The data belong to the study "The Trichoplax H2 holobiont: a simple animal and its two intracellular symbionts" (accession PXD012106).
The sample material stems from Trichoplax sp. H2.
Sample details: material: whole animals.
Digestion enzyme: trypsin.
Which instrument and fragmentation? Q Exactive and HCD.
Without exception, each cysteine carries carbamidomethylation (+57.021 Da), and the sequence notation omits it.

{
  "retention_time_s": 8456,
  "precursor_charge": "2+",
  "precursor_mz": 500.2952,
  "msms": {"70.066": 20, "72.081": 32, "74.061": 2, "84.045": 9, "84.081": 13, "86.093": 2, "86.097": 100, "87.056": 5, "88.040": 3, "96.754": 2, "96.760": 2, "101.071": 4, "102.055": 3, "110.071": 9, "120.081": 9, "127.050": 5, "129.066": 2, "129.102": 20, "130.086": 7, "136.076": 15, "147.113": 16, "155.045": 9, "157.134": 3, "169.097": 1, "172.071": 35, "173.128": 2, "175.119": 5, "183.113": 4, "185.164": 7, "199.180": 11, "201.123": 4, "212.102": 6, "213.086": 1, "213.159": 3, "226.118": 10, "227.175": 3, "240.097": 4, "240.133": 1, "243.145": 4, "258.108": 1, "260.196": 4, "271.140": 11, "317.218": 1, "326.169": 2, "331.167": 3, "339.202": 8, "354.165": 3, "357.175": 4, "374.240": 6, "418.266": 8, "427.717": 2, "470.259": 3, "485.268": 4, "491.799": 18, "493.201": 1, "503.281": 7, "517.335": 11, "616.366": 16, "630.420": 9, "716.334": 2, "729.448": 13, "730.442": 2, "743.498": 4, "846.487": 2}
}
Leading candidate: GNVLIENLK (0.99)
Modifications: none
Formula: C44H78N12O14
Theoretical neutral mass: 998.5760 Da
Precursor mass error: -0.2 ppm
Intensity explained: 64%
Cleavages seen: 7 of 8
Source protein: Uncharacterized protein (TRIADDRAFT_55382, B3RUR3)
Position in protein: 433-441
Measured neutral mass: 998.576 Da
Order not fixed by the main ion series: G1-N2
Peak annotations:
immonium V	72.081
immonium E-H2O	84.045
immonium K-NH3	84.081
immonium L/I	86.097
immonium N	87.056
immonium E	102.055
y1-H2O	129.102
y1-NH3	130.086
y1	147.113
b2-NH3	155.045
b2	172.071
int. VL-CO	185.164
int. LI-CO	199.180
int. VL	213.159
int. LI	227.175
a3	243.145
y2	260.196
b3	271.140
int. IEN	357.175
y3	374.240
int. LIEN	470.259
y4-H2O	485.268
y4	503.281
y5	616.366
y6	729.448